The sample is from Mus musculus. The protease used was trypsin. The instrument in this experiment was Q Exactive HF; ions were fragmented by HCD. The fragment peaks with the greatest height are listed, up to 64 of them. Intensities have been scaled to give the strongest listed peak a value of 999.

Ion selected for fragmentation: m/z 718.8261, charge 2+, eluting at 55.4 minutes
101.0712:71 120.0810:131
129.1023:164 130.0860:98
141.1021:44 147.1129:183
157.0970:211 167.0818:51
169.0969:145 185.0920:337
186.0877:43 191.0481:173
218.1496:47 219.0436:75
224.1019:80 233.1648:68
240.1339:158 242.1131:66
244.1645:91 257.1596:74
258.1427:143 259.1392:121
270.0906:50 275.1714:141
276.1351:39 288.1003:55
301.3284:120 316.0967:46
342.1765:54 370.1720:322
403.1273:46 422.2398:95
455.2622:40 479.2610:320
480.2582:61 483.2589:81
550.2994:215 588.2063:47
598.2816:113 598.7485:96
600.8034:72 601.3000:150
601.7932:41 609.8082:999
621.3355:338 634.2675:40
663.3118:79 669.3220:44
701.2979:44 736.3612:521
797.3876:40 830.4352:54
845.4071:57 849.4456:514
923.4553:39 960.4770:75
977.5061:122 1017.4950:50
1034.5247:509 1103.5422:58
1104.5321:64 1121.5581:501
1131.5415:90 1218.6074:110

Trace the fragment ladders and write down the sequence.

The precursor m/z of 718.8261 at charge 2+ translates to a neutral mass of 1435.638 Da.

y ions read from the C-terminal end; the starting point is water plus a proton (19.018):
y1 147.1129: +128.0951 = K
y2 275.1714: +128.0585 = Q
y3 422.2398: +147.0684 = F
y4 479.2610: +57.0212 = G
y5 550.2994: +71.0384 = A
y6 621.3355: +71.0361 = A
y7 736.3612: +115.0257 = D
y8 849.4456: +113.0844 = L/I
y9 977.5061: +128.0605 = Q
y10 1034.5247: +57.0186 = G
y11 1121.5581: +87.0334 = S
y12 1218.6074: +97.0493 = P
Subtracting the last y ion from MH+: 218.04 = perhaps C + D (order unknown)

b series, read from the N-terminus, starting from a proton (1.007):
b2 219.0436: +218.0363 = perhaps C + D (order unknown)
b3 316.0967: +97.0531 = P
b4 403.1273: +87.0306 = S
b6 588.2063: +185.0790 = perhaps A + N, or G + Q (order unknown)
b7 701.2979: +113.0916 = L/I

These singly charged ions give only part of the sequence: [218.0363]PSGQLDAAGFQK. L = Leu or Ile.

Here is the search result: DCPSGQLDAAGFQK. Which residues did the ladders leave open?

DC weighs 218.036, for the gap of 218.0363.
Total: 1435.640 Da calculated, 1435.638 Da from the precursor.

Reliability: 99%
Explained peaks: 609.8082: y12++, 736.3612: y7, 849.4456: y8, 1034.5247: y10, 1121.5581: y11, 621.3355: y6, 185.0920: internal-PS, 370.1720: internal-PSGQ, 479.2610: y4, 550.2994: y5, 157.0970: internal-PS-CO, 147.1129: y1, 191.0481: a2, 129.1023: y1-H2O, 601.3000: y12-NH3++, 258.1427: y2-NH3, 275.1714: y2, 120.0810: imm. F, 977.5061: y9, 598.2816: internal-PSGQLD, 1218.6074: y12, 130.0860: y1-NH3, 422.2398: y3, 483.2589: internal-PSGQL, 224.1019: internal-PSG-H2O, 960.4770: y9-NH3, 219.0436: b2, 257.1596: y2-H2O, 600.8034: y12-H2O++, 101.0712: imm. Q, 242.1131: internal-PSG, 1104.5321: y11-NH3, 1103.5422: y11-H2O, 288.1003: a3, 167.0818: internal-PS-H2O, 1017.4950: y10-NH3, 588.2063: b6, 403.1273: b4, 316.0967: b3, 701.2979: b7, 186.0877: internal-GQ, 276.1351: internal-FQ